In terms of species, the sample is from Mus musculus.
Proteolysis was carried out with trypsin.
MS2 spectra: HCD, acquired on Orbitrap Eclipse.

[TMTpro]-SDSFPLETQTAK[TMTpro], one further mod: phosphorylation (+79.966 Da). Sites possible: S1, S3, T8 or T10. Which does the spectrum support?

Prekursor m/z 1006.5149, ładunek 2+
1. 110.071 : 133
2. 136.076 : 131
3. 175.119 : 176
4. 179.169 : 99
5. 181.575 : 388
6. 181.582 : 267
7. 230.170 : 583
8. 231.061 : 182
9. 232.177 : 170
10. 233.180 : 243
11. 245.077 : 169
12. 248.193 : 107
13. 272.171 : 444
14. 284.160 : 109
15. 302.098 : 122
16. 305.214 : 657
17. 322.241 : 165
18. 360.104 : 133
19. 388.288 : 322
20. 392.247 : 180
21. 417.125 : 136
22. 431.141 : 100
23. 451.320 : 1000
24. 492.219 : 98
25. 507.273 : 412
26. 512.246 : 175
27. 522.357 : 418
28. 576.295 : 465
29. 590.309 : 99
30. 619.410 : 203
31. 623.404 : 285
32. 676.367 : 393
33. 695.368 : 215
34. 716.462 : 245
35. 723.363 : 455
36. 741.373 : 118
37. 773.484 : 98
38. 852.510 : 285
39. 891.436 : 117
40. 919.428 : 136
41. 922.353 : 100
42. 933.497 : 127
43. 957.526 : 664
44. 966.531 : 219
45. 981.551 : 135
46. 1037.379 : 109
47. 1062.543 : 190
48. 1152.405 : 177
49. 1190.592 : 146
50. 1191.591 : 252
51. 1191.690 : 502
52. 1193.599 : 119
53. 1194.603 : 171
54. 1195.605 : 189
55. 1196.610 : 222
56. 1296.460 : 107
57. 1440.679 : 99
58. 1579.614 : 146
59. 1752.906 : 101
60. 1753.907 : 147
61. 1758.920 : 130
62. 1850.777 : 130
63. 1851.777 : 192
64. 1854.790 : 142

Localized to S3: [TMTpro]-SDS[Phospho]FPLETQTAK[TMTpro]. b1 at 392.247 and b2 at 507.273 can be matched with the modification on S3, but not with it on S1. Placement on S3 fits y5 at 852.510, y6 at 981.551 and y8 at 1191.690; placement on T8 does not. Agreement with y3 at 623.404, y5 at 852.510 and y8 at 1191.690 is found for S3 but not for T10.

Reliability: near certain
Ions assigned: 451.32: y1, 957.53: parent-98^2, 305.21: tag ion, 1191.69: y8, 576.30: b3-98, 723.36: b4-98, 522.36: y2, 507.27: b2, 623.40: y3, 852.51: y5, 1062.54: b7-98, 392.25: b1, 981.55: y6, 933.50: b6-98